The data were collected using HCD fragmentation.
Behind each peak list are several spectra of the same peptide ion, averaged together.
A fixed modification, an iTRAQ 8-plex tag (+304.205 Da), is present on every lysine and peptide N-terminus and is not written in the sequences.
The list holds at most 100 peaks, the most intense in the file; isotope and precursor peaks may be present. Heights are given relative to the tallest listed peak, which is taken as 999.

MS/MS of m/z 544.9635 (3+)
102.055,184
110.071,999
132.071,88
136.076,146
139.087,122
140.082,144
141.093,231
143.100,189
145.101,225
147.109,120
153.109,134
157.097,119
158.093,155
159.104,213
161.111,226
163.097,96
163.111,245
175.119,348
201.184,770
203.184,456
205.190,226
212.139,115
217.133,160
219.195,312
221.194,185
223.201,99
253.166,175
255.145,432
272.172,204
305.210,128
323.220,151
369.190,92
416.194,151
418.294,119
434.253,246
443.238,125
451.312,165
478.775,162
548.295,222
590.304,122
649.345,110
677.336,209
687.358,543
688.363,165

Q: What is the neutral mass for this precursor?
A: That works out to 1631.869 Da: (m/z − 1.00728) × 3.

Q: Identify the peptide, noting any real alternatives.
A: ENEIRPFGNPR
Confidence: confident
Lower-ranked matches: n/a

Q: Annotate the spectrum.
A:
| m/z | ion |
|---|---|
| 102.055 | E immonium |
| 158.093 | y1-17 |
| 175.119 | y1 |
| 255.145 | y2-17 |
| 272.172 | y2 |
| 305.210 | tag ion |
| 369.190 | y3-17 |
| 416.194 | int(PFGN) |
| 434.253 | b1 |
| 443.238 | y4 |
| 478.775 | y8^2 |
| 548.295 | b2 |
| 590.304 | y5 |
| 649.345 | a3 |
| 677.336 | b3 |
| 687.358 | y6 |
| 688.363 | y6 isotope |

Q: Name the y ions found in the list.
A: y1, y2, y4, y5, y6 and y8.

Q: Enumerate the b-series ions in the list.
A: b1, b2 and b3.

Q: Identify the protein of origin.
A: Ferredoxin-dependent glutamate synthase 1, chloroplastic/mitochondrial (GLU1, Q9ZNZ7), residues 366 to 376.